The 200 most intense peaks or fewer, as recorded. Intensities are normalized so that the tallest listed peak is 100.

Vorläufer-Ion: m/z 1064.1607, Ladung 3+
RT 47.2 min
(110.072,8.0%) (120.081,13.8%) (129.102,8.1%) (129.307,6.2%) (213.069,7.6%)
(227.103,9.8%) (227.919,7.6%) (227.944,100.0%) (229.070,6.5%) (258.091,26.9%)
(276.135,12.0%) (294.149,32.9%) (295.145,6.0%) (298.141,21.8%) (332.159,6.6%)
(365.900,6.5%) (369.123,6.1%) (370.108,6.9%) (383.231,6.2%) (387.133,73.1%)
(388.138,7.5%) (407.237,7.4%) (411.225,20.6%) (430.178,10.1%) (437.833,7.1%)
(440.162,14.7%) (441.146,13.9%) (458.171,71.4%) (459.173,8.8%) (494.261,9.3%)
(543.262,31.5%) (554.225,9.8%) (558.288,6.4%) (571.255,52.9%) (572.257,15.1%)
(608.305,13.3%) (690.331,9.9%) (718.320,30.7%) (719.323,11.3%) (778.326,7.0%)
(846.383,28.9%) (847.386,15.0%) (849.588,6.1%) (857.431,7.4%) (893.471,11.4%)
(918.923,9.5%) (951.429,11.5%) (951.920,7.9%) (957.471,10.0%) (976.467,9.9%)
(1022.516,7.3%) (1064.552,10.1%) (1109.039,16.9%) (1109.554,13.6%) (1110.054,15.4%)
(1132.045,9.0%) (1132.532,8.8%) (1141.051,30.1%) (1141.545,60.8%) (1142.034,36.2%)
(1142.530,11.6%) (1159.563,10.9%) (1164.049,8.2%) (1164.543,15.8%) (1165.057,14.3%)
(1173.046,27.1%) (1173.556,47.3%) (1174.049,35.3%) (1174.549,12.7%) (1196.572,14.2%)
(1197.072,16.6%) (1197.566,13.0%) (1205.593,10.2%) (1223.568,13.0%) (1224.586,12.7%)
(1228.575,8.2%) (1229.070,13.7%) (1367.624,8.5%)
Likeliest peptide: C(cam)PEALFQPSFLGM(ox)ESSGIHETTFNSIM(ox)K (highly likely, 90%)
Molecular formula: C139H212N34O46S3 | Explained intensity: 66% | Bonds covered: 12 of 27 | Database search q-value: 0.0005 | Protein's organism: Heterocephalus glaber | Residues whose order the peaks leave open: C1-P2, P8-I18, H19-E20, T21-F23, M27-K28
Fragment annotation:
110.072 → Imm-H
120.081 → Imm-F
129.102 → y1-18
227.103 → internal PE
258.091 → b2
276.135 → y2-18
294.149 → y2
298.141 → internal PEA
332.159 → internal PSF
369.123 → b3-18
387.133 → b3
388.138 → b3 13C
407.237 → y3
411.225 → internal PEAL
430.178 → a4
440.162 → b4-18
458.171 → b4
459.173 → b4 13C
494.261 → y4
543.262 → a5
558.288 → internal PEALF
571.255 → b5
572.257 → b5 13C
608.305 → y5
690.331 → a6
718.320 → b6
719.323 → b6 13C
846.383 → b7
847.386 → b7 13C
893.471 → y8-64
957.471 → y8
1022.516 → y9-64
1141.051 → y21-64(2+)
1141.545 → y21-64(2+) 13C
1164.049 → y21-18(2+)
1164.543 → y21-17(2+)
1173.046 → y21(2+)
1173.556 → y21(2+) 13C
1174.049 → y21(2+) 13C2
1174.549 → y21(2+) 13C3
1223.568 → y10
1228.575 → y22-17(2+)
1229.070 → y22-17(2+) 13C

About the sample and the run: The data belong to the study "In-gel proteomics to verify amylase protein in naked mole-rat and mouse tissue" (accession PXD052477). Organisms in this study: Mus musculus and Heterocephalus glaber. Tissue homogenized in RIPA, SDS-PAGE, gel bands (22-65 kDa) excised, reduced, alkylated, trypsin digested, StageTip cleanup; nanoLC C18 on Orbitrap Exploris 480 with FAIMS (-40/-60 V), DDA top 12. Sample details: extract: in-gel tryptic digest. Digestion of the proteins employed trypsin. Fragment spectra were generated by HCD and measured on Orbitrap Exploris 480.